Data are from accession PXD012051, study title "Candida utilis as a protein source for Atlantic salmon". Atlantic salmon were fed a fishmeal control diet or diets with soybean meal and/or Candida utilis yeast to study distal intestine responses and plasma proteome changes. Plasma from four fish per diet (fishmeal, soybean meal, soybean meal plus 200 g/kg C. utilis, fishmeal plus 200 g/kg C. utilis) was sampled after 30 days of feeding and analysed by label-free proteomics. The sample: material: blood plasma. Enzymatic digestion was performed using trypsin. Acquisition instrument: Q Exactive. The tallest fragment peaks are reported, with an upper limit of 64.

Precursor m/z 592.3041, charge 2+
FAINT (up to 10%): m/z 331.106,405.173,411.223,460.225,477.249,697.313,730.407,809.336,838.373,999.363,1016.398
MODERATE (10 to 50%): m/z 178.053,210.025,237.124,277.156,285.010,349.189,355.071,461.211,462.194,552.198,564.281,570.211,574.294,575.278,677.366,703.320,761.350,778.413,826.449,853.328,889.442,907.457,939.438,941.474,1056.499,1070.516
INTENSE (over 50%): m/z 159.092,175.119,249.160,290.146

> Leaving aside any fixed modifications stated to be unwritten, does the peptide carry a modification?
No, none to report.

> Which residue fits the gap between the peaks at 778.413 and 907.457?
Observed difference: 129.044. Matching residue: glutamate (E). Residue mass: 129.043.

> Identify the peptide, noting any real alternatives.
{"LYETISQAMK": "confident, 99%"}

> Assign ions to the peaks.
- y3, 349.189
- y4, 477.249
- y5, 564.281
- y6, 677.366
- y7, 778.413
- y8, 907.457
- y9, 1070.516
- b2, 277.156
- y4-NH3, 460.225
- a2, 249.160

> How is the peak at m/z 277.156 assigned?
The peak at m/z 277.156 is assigned to b2, which represents the first 2 residues (LY), charge 1+.

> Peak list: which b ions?
b2.